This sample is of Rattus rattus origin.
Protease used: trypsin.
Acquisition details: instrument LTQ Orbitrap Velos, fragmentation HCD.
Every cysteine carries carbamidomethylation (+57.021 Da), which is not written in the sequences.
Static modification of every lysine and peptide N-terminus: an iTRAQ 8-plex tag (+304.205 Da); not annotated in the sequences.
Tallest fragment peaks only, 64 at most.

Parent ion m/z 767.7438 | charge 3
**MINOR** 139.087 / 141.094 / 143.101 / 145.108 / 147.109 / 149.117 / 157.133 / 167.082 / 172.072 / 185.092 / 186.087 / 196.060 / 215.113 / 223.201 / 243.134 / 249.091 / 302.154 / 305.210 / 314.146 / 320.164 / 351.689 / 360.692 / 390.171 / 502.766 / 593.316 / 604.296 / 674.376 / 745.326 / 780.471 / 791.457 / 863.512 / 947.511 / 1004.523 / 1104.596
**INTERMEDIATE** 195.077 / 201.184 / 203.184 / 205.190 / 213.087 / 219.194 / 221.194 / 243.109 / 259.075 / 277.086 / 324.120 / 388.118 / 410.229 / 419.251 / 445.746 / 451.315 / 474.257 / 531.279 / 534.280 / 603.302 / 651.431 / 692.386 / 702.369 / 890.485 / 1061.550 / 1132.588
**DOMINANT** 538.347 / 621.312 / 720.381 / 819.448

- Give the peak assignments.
  451.315 y1 +K, 538.347 y2 +S, 651.431 y3 +L, 780.471 y4 +E, 419.251 b1 +N, 534.280 b2 +D, 621.312 b3 +S, 720.381 b4 +V, 819.448 b5 +V, 890.485 b6 +A, 947.511 b7 +G, 1004.523 b8 +G, 1061.550 b9 +G, 1132.588 b10 +A, 863.512 y5-CH4SO, 603.302 b3-H2O, 702.369 b4-H2O, 593.316 a3, 692.386 a4, 791.457 a5, 1104.596 a10, 172.072 internal GGG, 186.087 internal AGG, 243.109 internal AGGG, 243.134 internal IE, 249.091 internal EM[+15.9949]-CO, 259.075 internal EM[+15.9949]-H2O, 277.086 internal EM[+15.9949], 390.171 internal IEM[+15.9949], 305.210 cleaved tag, 604.296 b3-H2O isotope

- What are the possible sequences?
  NDSVVAGGGAIEM[+15.9949]ELSK
How sure: 99%